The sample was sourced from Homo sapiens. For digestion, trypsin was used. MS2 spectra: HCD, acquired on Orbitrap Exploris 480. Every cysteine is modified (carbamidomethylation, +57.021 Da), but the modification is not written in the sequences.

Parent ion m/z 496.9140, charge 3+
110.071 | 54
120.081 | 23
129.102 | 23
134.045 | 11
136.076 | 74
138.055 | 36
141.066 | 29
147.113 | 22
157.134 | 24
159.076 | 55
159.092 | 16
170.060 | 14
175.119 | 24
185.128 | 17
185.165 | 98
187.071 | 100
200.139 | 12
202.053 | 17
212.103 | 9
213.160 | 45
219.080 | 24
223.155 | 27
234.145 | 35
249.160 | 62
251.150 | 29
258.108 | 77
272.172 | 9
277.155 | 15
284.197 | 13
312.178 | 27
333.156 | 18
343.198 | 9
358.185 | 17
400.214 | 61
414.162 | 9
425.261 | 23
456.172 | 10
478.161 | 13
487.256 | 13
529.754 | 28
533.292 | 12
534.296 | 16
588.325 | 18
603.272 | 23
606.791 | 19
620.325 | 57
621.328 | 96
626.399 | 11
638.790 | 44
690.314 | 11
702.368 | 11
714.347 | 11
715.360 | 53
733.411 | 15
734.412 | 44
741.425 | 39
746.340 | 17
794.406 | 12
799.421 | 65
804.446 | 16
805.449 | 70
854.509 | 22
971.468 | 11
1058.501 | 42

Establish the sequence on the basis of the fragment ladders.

Precursor m/z 496.9140 at 3+ works out to 1487.720 Da neutral mass.

Stepping through the y ions from the C-terminus, beginning from water plus a proton (19.018):
y1 175.119: +156.101 = R
y2 312.178: +137.059 = H
y3 425.261: +113.083 = L/I
y4 588.325: +163.064 = Y
y5 702.368: +114.043 = N
y6 799.421: +97.053 = P
y8 971.468: +172.047 = a gap (could be D + G, in either order)
y9 1058.501: +87.033 = S
Interval from the last y ion to the full peptide (MH+): 430.23 = a gap, not read here

b series, N-terminal end first, starting from the mass of a proton (1.007):
b2 213.160: +212.153 = a gap (could be L/I + V, in either order)
b3 284.197: +71.037 = A
b(n) 690.314: +406.117 = a gap, not read here

Given the precursor mass, the b ion at 284.197 and the y ion at 1058.501 break bonds that are 147.04 apart: M(+15.99)

Sequence with mass gaps: [gap 212.153]AM(+15.99)S[gap 172.047]PNYLHR. I and L are not distinguished.

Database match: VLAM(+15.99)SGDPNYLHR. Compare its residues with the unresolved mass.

VL accounts for the 212.153 gap (calc. 212.152).
GD accounts for the 172.047 gap (calc. 172.048).
Peptide mass: 1487.719 Da (calculated).

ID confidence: 0.99
Interpreted peaks:
m/z 110.071: immonium H
m/z 136.076: immonium Y
m/z 175.119: y1
m/z 185.165: a2
m/z 213.160: b2
m/z 284.197: b3
m/z 312.178: y2
m/z 400.214: y6^2
m/z 425.261: y3
m/z 529.754: y9^2
m/z 588.325: y4
m/z 603.272: y10^2
m/z 606.791: y11-CH4SO^2
m/z 638.790: y11^2
m/z 690.314: b7
m/z 702.368: y5
m/z 799.421: y6
m/z 971.468: y8
m/z 1058.501: y9